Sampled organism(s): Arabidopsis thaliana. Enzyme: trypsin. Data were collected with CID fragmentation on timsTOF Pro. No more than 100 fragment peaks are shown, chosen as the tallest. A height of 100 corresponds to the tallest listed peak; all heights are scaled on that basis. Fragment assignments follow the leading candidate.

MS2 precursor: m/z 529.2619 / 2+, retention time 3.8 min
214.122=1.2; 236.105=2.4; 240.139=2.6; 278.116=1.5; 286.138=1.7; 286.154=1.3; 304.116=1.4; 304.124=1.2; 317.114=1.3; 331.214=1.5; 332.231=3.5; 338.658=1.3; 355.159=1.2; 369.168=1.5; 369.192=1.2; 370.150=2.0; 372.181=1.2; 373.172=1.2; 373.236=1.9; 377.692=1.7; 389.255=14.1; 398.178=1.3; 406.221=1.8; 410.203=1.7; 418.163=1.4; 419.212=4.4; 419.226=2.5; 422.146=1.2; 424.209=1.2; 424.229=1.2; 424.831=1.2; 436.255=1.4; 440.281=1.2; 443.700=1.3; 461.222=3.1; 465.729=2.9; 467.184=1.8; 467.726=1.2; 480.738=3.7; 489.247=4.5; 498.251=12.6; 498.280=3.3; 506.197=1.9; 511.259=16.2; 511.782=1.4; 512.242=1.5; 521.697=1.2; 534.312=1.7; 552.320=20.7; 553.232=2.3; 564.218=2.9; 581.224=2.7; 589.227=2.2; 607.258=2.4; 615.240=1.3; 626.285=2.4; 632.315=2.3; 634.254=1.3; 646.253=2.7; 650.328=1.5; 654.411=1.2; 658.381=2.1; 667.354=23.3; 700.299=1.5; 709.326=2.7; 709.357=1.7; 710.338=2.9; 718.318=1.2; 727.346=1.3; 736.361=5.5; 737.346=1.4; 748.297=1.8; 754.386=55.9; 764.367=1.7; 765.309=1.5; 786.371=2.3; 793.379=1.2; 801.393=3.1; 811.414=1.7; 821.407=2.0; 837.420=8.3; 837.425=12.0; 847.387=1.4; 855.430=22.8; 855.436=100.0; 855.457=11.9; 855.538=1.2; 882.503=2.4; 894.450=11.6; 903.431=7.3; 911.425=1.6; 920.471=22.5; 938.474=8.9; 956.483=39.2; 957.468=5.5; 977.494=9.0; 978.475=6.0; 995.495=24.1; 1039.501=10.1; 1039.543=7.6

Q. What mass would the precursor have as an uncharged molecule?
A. 1056.509 Da = 2 × (m/z − 1.00728).

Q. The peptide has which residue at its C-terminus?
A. The residue is lysine (K).

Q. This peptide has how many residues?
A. Number of residues: 10.

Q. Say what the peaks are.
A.
  332.231 y3
  389.255 y4
  552.320 y5
  667.354 y6
  754.386 y7
  377.692 y7^2
  855.430 y8
  956.483 y9
  911.425 b9
  650.328 y6-NH3
  736.361 y7-H2O
  737.346 y7-NH3
  837.420 y8-H2O
  419.212 y8-H2O^2
  938.474 y9-H2O
  286.138 b3-H2O
  373.172 b4-H2O
  765.309 b8-H2O
  278.116 int YGG
  304.116 int TSD
  467.184 int TSDY

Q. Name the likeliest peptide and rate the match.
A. TTTSDYGGKK (very strong)

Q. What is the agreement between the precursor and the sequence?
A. Calculated m/z 529.2617 implies an error of +0.5 ppm.

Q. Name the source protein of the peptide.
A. Uncharacterized protein (At3g57990, A0A384LI97), residues 339 to 348; the same sequence is also encoded elsewhere (other genes: 2).

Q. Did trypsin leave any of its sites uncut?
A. Yes, 1; the enzyme did not cut after K9.